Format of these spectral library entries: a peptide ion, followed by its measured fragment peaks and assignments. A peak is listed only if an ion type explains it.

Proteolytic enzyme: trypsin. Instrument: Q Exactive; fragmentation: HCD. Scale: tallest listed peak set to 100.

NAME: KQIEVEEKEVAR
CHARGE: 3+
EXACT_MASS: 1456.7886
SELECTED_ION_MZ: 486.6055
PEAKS
102.056 (51) <imm(E)>
175.120 (61) <y1>
240.135 (53) <b2-NH3>
345.227 (37) <y3>
357.201 (32) <y6-H2O++>
366.208 (21) <y6++>
421.723 (22) <y7-H2O++>
474.270 (88) <y4>
480.264 (41) <y8++>
480.932 (100) <parent-NH3+++>
544.785 (19) <y9++>
601.328 (68) <y10++>
602.364 (26) <y5>
656.352 (42) <y11-H2O++>
656.849 (74) <y11-NH3++>
665.359 (48) <y11++>
731.410 (28) <y6>
860.451 (38) <y7>
959.520 (27) <y8>
$$$$
Probability: 0.99

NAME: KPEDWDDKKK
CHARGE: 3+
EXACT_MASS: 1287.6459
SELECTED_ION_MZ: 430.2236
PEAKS
101.108 (7) <a1>
102.056 (4) <imm(E)>
129.103 (100) <y1-H2O>
130.087 (6) <y1-NH3>
147.113 (15) <y1>
159.092 (6) <imm(W)>
202.156 (8) <y3++>
227.104 (9) <b4-NH3++>
250.664 (6) <y4-H2O++>
257.198 (5) <y2-H2O>
259.669 (24) <y4++>
275.209 (8) <y2>
342.132 (10) <int PED>
401.218 (8) <y6-H2O++>
403.305 (6) <y3>
410.224 (8) <y6++>
424.220 (9) <parent-H2O+++>
424.549 (32) <parent-NH3+++>
453.201 (4) <b4-NH3>
470.226 (8) <b4>
518.333 (5) <y4>
523.256 (4) <y8-H2O++>
571.780 (20) <b9++>
580.785 (75) <y9++>
633.357 (8) <y5>
643.237 (4) <int PEDWD>
754.309 (4) <b6-NH3>
758.264 (4) <int PEDWDD>
771.332 (9) <b6>
819.439 (4) <y6>
886.362 (7) <b7>
934.463 (10) <y7>
1063.507 (4) <y8>
$$$$
Probability: 0.99